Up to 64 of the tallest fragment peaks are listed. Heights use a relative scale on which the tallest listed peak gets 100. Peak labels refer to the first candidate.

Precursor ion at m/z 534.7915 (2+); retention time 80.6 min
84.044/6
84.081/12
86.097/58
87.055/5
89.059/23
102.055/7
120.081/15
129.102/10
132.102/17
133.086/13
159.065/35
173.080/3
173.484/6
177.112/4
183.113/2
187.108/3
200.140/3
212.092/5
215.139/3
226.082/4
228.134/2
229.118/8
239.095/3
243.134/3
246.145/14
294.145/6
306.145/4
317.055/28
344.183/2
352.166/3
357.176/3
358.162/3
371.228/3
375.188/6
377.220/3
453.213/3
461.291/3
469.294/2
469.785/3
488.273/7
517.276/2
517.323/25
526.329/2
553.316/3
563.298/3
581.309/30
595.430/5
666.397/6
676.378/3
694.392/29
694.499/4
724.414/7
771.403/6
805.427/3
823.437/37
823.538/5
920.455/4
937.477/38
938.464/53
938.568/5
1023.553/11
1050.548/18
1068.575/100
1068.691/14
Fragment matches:
y1 +L	132.102
y2 +N	246.145
y3 +E	375.188
y4 +I	488.273
b3 +KTF	377.220
b5 +GF	581.309
b6 +I	694.392
b7 +E	823.437
b8 +N	937.477
y2-H2O	228.134
y2-NH3	229.118
y3-H2O	357.176
y3-NH3	358.162
b5-H2O	563.298
b6-H2O	676.378
b7-H2O	805.427
b8-NH3	920.455
a5	553.316
a6	666.397
p	1068.575
internal-TFG	306.145
internal-FGF	352.166
internal-TFGF	453.213
Imm-E-H2O	84.044
Imm-K-NH3	84.081
Imm-L/I	86.097
Imm-N	87.055
Imm-E	102.055
Imm-F	120.081
Best match: KTFGFIENL [very high, 99%]
Theoretical neutral mass: 1067.5651 Da
Cleavages seen: 5 of 8
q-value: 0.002
Species: Homo sapiens
Residues whose order the peaks leave open: K1-F3, G4-F5

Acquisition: The sample was taken from Homo sapiens. Enzyme: none (no digestion step). Note that the instrument was Orbitrap Fusion.